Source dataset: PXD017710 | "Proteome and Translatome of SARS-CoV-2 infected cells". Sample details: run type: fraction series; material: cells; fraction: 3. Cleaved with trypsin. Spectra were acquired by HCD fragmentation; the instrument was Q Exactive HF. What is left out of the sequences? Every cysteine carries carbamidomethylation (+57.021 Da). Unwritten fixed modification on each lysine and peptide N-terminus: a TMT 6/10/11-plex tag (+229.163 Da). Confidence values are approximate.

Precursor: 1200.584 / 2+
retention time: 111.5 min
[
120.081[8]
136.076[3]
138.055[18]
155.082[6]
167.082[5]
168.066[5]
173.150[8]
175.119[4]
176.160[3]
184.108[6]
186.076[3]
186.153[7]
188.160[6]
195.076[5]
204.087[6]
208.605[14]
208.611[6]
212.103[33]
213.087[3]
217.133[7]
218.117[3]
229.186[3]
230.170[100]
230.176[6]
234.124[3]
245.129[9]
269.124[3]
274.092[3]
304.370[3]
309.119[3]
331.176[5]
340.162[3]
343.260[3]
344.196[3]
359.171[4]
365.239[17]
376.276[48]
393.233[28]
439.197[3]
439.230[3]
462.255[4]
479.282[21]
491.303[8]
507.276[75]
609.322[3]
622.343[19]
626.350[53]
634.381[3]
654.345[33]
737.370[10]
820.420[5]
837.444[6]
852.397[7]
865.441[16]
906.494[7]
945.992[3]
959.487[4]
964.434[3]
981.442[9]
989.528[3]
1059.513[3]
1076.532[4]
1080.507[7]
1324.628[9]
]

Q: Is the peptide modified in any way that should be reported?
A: Nope.

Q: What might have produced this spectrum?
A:
* YNFPNPNPFVEDDMDK, probability 99%

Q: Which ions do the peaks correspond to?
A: 120.081 -> imm F | 136.076 -> imm Y | 184.108 -> PN-CO internal | 212.103 -> PN internal | 217.133 -> FP-CO internal | 230.170 -> cleaved tag | 245.129 -> FP internal | 344.196 -> PFV internal | 359.171 -> NFP internal | 365.239 -> a1 | 376.276 -> y1 | 393.233 -> b1 | 479.282 -> a2 | 491.303 -> y2 | 507.276 -> b2 | 622.343 -> y3 | 626.350 -> a3 | 654.345 -> b3 | 737.370 -> y4 | 837.444 -> a5 | 852.397 -> y5 | 865.441 -> b5 | 981.442 -> y6 | 1059.513 -> b7-NH3 | 1076.532 -> b7 | 1080.507 -> y7 | 1324.628 -> y9

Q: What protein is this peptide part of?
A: Eukaryotic translation initiation factor 3 subunit D (EIF3D, O15371), residues 335 to 350.

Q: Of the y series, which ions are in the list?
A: y1, y2, y3, y4, y5, y6, y7 and y9.